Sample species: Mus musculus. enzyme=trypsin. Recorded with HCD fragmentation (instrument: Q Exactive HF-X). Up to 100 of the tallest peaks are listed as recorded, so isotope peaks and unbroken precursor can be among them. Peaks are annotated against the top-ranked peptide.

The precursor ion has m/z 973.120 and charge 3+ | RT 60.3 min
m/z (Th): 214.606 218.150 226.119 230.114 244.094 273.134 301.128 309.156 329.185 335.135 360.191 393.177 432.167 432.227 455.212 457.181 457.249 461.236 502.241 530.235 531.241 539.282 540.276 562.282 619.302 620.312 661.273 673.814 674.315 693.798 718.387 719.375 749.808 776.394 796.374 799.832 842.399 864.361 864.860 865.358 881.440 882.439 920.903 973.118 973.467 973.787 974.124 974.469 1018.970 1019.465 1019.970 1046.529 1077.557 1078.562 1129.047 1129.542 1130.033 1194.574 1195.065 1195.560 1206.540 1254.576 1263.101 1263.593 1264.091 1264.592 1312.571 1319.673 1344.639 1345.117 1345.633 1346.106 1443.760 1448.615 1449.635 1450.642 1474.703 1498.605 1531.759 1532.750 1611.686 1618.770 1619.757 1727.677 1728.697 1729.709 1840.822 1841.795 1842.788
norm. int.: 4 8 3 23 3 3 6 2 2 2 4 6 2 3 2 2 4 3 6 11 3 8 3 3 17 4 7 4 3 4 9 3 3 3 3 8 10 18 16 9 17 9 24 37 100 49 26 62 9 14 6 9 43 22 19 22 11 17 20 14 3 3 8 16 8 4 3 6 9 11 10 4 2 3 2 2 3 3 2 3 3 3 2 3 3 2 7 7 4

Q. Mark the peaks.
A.
y2	218.150
y4	461.236
y5	562.282
y6	619.302
y7	718.387
y8	881.440
y10	1077.557
y10++	539.282
y12	1319.673
y14	1531.759
y15	1618.770
y20++	1129.047
y21++	1194.574
y22++	1263.101
y22+++	842.399
y23++	1344.639
b2	230.114
b3	393.177
b4	530.235
b5	661.273
b11++	693.798
b13++	799.832
b14++	864.361
b15	1840.822
b15++	920.903
b17++	1018.970
y3-H2O	329.185
y5-NH3++	273.134
y22-NH3++	1254.576
a4	502.241
precursor+++	973.118
int(NE)	244.094
int(YH)	301.128
int(PVY)	360.191
int(YHM)	432.167
int(PDEL)	455.212
b4 isotope	531.241
b14++ isotope	864.860
b14++ 2nd isotope	865.358
y8 isotope	882.439
b17++ isotope	1019.465
b17++ 2nd isotope	1019.970
y10 isotope	1078.562
y20++ isotope	1129.542
y22++ isotope	1263.593
y22++ 2nd isotope	1264.091
y22++ 3rd isotope	1264.592
y14 isotope	1532.750

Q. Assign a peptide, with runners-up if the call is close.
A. TQYHMGYFRDSPDELPVYVGTNEAK
Confidence: 99%